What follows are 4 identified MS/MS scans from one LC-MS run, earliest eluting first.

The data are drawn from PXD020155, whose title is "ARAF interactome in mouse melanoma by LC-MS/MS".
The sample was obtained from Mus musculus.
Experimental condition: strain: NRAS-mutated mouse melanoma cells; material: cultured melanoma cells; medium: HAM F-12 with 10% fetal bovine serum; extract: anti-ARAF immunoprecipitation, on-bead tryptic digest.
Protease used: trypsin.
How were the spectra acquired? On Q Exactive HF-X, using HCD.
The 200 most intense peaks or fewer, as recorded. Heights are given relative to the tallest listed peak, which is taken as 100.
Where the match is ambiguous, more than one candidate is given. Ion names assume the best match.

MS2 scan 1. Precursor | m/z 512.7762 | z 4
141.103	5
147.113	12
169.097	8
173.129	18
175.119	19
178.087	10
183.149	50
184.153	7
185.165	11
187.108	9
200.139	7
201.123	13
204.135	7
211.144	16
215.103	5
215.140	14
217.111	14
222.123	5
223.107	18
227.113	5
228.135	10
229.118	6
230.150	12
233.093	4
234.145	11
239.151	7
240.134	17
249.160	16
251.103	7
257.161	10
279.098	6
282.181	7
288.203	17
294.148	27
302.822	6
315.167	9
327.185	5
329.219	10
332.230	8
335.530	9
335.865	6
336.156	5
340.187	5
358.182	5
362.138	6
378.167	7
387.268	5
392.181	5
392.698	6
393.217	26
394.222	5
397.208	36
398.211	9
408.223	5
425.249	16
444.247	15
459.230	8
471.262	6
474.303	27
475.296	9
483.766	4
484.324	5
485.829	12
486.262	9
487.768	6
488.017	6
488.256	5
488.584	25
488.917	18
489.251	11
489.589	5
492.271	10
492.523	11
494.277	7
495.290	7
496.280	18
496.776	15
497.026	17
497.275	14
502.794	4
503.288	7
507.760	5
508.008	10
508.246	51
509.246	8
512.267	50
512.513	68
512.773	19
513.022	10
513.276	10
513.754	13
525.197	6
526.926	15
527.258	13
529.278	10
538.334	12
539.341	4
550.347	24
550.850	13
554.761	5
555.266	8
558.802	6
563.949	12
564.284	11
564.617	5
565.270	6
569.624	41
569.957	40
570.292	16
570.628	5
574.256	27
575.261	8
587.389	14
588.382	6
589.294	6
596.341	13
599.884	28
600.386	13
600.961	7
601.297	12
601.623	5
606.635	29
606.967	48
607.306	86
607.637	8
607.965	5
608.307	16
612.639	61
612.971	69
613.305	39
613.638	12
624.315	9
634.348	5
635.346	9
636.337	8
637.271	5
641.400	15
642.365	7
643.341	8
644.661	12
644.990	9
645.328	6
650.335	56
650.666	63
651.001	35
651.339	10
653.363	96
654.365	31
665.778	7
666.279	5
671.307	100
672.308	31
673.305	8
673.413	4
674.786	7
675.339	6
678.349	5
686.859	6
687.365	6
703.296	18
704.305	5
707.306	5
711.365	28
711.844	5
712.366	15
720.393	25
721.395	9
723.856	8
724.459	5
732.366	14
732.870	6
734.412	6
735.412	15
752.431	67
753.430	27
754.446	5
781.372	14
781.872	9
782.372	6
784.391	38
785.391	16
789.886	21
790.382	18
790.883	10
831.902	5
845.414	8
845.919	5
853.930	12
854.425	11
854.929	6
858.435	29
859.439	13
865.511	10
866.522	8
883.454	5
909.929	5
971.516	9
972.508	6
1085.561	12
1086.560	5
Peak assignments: y1 at 147.113, b2-NH3 at 227.113, y2 at 234.145, b3 at 358.182, b4 at 459.230, y4 at 475.296, y8 2+ at 485.829, p-CH4SO 4+ at 496.776, p-CH4SO 4+ isotope at 497.026, p-CH4SO 4+ 2nd isotope at 497.275, p 4+ at 512.773, p 4+ isotope at 513.022, p 4+ 2nd isotope at 513.276, y9 2+ at 550.347, y9 2+ isotope at 550.850, b5 at 574.256, b5 isotope at 575.261, y5 at 588.382, y10 2+ at 599.884, y10 2+ isotope at 600.386, b6 at 703.296, b6 isotope at 704.305
Likeliest peptide: SRNTDEM[Oxidation]VELRILLQSK
Confidence: 0.90
Not ruled out: none close
Modifications: oxidation on M7 | Elemental formula: C85H150N26O30S | Calculated mass: 2047.0732 Da | Precursor error: +1.2 ppm | Share of listed intensity explained: 10% | Measured neutral mass: 2047.076 Da
Probable co-eluting peptide: KQPALDVLYDVM[Oxidation]K (3+, m/z 512.61): b2 at 257.161, y2 at 294.148, y3 at 393.217, b4 at 425.249, y4 at 508.246, b5 at 538.334, b6 at 653.363, y5 at 671.307, b7 at 752.431, y6 at 784.391, b8 at 865.511

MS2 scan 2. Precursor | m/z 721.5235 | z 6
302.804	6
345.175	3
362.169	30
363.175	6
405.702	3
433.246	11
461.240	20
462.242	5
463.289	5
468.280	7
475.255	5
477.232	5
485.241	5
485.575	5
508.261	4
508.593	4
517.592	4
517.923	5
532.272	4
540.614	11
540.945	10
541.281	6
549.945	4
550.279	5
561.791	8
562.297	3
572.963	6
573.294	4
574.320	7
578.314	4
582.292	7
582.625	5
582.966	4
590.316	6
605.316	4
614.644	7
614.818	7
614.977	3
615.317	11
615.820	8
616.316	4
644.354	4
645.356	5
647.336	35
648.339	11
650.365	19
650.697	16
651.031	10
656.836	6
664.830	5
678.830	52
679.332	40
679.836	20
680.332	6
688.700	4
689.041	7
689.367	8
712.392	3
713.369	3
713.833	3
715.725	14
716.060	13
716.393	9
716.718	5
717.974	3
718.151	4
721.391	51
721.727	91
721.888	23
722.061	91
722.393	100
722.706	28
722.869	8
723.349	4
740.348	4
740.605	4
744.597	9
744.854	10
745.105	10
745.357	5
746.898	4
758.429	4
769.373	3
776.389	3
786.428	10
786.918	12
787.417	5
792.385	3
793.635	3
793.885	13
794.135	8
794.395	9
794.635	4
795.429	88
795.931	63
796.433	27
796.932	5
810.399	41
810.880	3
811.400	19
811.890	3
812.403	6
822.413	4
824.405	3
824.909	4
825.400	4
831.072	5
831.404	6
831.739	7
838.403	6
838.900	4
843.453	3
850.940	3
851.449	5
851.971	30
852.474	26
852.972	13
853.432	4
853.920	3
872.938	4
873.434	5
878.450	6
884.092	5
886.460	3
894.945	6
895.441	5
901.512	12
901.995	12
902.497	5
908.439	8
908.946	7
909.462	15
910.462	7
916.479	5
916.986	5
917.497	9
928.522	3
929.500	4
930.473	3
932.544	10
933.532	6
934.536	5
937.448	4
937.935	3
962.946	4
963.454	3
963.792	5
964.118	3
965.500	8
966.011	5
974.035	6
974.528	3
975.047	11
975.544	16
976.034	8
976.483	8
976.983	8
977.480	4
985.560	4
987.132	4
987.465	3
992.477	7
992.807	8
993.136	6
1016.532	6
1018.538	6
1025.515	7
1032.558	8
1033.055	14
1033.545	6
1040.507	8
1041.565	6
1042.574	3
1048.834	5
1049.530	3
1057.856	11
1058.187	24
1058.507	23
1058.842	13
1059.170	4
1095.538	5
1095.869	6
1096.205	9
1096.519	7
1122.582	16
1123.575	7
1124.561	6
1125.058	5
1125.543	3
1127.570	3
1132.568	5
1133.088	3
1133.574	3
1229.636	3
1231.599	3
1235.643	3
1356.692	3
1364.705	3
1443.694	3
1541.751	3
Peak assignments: y3-NH3 at 345.175, int(GPHA) at 363.175, y7 2+ at 405.702, int(VYGL) at 433.246, y4 at 477.232, b13 3+ at 485.241, b13 3+ isotope at 485.575, b14 3+ at 517.592, b14 3+ isotope at 517.923, b15 3+ at 549.945, b15 3+ isotope at 550.279, b16 3+ at 582.292, b16 3+ isotope at 582.625, y5 at 590.316, b17 3+ at 614.644, b17 3+ isotope at 614.977, y6 at 647.336, y6 isotope at 648.339, b12 2+ at 678.830, b12 2+ isotope at 679.332, b12 2+ 2nd isotope at 679.836, b12 2+ 3rd isotope at 680.332, y14 2+ at 776.389, y7-H2O at 792.385, y7 at 810.399, y7 isotope at 811.400, y7 2nd isotope at 812.403, b15 2+ at 824.405, b15 2+ isotope at 824.909, b16 2+ at 872.938, b16 2+ isotope at 873.434, y8 at 909.462, y8 isotope at 910.462, b28 3+ at 992.477, b28 3+ isotope at 992.807, b28 3+ 2nd isotope at 993.136, y9 at 1040.507, b31 3+ at 1095.538, b31 3+ isotope at 1095.869, b31 3+ 2nd isotope at 1096.205, y20 2+ at 1096.519, b21 2+ at 1124.561, b21 2+ isotope at 1125.058, y11-NH3 at 1235.643
Likeliest peptide: RGPSRYGPQYGHPPPPPPPPDYGPHADSPVLMVYGLDQSK
Confidence: 0.90
Not ruled out: none close
Modifications: none | Elemental formula: C197H287N53O56S | Calculated mass: 4323.0960 Da | Precursor error: +0.3 ppm | Share of listed intensity explained: 21% | Measured neutral mass: 4323.097 Da

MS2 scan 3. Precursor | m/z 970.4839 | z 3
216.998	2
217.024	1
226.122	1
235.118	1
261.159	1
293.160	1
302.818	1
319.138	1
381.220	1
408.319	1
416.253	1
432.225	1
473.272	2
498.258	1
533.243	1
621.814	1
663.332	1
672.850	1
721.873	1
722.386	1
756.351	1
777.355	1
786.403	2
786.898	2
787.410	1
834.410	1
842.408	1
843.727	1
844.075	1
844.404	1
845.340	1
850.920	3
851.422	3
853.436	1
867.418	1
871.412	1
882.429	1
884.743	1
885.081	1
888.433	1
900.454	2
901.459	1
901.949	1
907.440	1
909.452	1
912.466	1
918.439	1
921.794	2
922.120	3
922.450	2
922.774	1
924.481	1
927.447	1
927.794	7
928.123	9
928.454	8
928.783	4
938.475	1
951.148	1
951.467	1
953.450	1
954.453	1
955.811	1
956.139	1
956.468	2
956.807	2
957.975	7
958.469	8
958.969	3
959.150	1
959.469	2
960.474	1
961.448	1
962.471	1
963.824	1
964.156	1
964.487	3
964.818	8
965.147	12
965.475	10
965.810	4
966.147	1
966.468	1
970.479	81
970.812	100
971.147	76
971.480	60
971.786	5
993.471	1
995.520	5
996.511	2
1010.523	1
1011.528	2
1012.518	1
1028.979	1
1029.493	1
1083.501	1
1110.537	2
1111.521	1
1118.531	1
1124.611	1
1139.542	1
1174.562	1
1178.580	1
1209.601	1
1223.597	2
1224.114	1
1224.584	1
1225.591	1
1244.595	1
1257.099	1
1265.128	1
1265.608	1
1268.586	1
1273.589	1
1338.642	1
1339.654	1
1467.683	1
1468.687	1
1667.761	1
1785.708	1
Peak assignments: y3 at 381.220, y9 2+ at 498.258, b11 2+ at 621.814, b12-H2O 2+ at 663.332, b13 2+ at 721.873, y6 at 722.386, b14 2+ at 786.403, b14 2+ isotope at 786.898, y15 2+ at 834.410, b15-NH3 2+ at 842.408, b15 2+ at 850.920, b15 2+ isotope at 851.422, y7 at 853.436, b16 2+ at 900.454, y8-NH3 at 907.440, y8 at 924.481, y17 2+ at 951.467, b17 2+ at 957.975, b17 2+ isotope at 958.469, b17 2+ 2nd isotope at 958.969, b17 2+ 3rd isotope at 959.469, p-H2O 3+ at 964.487, p-NH3 3+ at 964.818, p-NH3 3+ isotope at 965.147, p-NH3 3+ 2nd isotope at 965.475, p-NH3 3+ 3rd isotope at 965.810, p 3+ at 970.479, p 3+ isotope at 970.812, p 3+ 2nd isotope at 971.147, p 3+ 3rd isotope at 971.480, b18 2+ at 993.471, y9 at 995.520, b19 2+ at 1028.979, y10 at 1110.537, y11 at 1209.601, b23 2+ at 1265.128, y12 at 1338.642, y12 isotope at 1339.654, y13 at 1467.683, y13 isotope at 1468.687
Likeliest peptide: RSRGFGFVTYATVEEVDAAMNARPHK
Confidence: 0.90
Not ruled out: none close
Modifications: none | Elemental formula: C127H197N39O38S | Calculated mass: 2908.4402 Da | Precursor error: -3.6 ppm | Share of listed intensity explained: 78% | Measured neutral mass: 2908.430 Da

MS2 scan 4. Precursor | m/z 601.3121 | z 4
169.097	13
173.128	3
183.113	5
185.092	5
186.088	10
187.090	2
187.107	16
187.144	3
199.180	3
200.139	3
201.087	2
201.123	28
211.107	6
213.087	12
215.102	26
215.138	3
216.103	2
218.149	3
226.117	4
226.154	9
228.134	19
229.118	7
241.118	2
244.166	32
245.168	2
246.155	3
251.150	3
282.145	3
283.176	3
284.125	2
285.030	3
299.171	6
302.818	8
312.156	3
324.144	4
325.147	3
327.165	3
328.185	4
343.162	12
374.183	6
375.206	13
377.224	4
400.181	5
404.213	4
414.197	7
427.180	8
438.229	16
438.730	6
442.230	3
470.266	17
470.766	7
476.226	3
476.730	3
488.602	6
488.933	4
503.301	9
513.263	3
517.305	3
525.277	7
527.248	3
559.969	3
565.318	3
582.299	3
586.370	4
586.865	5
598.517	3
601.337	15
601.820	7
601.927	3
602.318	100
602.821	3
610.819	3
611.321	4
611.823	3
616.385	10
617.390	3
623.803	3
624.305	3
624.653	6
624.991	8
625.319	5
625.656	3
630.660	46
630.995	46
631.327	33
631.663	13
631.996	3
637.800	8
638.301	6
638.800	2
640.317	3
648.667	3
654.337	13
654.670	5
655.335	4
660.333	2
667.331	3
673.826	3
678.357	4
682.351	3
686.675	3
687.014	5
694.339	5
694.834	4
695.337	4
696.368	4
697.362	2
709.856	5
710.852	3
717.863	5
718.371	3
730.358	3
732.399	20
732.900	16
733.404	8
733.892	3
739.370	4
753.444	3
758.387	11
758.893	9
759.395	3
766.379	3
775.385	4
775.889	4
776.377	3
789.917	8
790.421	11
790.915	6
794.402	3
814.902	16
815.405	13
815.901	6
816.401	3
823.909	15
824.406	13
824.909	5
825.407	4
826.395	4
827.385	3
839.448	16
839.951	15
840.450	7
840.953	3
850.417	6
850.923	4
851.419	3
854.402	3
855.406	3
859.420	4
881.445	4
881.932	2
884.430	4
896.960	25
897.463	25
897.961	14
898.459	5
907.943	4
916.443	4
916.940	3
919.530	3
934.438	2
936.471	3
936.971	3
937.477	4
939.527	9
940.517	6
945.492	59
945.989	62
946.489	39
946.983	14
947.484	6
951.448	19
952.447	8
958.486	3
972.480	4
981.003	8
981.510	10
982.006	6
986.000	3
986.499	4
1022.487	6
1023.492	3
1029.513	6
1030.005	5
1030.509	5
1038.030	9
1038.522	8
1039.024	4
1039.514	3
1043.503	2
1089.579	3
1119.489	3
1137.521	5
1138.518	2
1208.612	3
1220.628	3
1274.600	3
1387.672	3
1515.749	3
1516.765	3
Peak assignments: int(AP) at 169.097, int(PD-CO) at 185.092, int(NA) at 186.088, int(NA) isotope at 187.090, a2 at 187.107, int(IN-CO) at 200.139, int(DI-CO) at 201.123, int(PD) at 213.087, b2 at 215.102, y2-H2O at 226.154, int(IN) at 228.134, int(DI) at 229.118, y2 at 244.166, y2 isotope at 245.168, int(HL) at 251.150, int(APD) at 284.125, int(INA) at 299.171, int(PDV) at 312.156, int(WH) at 324.144, b3 at 328.185, int(DIN) at 343.162, y3 at 375.206, y6 2+ at 377.224, int(DINA) at 414.197, int(PDVD) at 427.180, b4 at 442.230, y7 2+ at 470.266, y7 2+ isotope at 470.766, y12 3+ at 488.602, y12 3+ isotope at 488.933, y4 at 503.301, b5 at 513.263, y14 3+ at 559.969, y5 at 616.385, y5 isotope at 617.390, y16 3+ at 630.660, y16 3+ isotope at 630.995, y16 3+ 2nd isotope at 631.327, y16 3+ 3rd isotope at 631.663, y17 3+ at 654.337, y17 3+ isotope at 654.670, int(PDVDVR) at 682.351, y12 2+ at 732.399, y12 2+ isotope at 732.900, y12 2+ 2nd isotope at 733.404, y6 at 753.444, y13 2+ at 789.917, y13 2+ isotope at 790.421, y14 2+ at 839.448, y14 2+ isotope at 839.951, y14 2+ 2nd isotope at 840.450, y14 2+ 3rd isotope at 840.953, y15 2+ at 896.960, y15 2+ isotope at 897.463, y15 2+ 2nd isotope at 897.961, y15 2+ 3rd isotope at 898.459, y16-H2O 2+ at 936.471, y16-H2O 2+ isotope at 936.971, y16-H2O 2+ 2nd isotope at 937.477, y7 at 939.527, y16 2+ at 945.492, y16 2+ isotope at 945.989, y16 2+ 2nd isotope at 946.489, y16 2+ 3rd isotope at 946.983, y17 2+ at 981.003, y17 2+ isotope at 981.510, y17 2+ 2nd isotope at 982.006, y18-NH3 2+ at 1029.513, y18 2+ at 1038.030, y10 at 1208.612
Likeliest peptide: VDINAPDVDVRGPDWHLKMPK
Confidence: 0.99
Not ruled out: none close
Modifications: none | Elemental formula: C107H168N30O31S | Calculated mass: 2401.2212 Da | Precursor error: -0.8 ppm | Share of listed intensity explained: 57% | Measured neutral mass: 2401.219 Da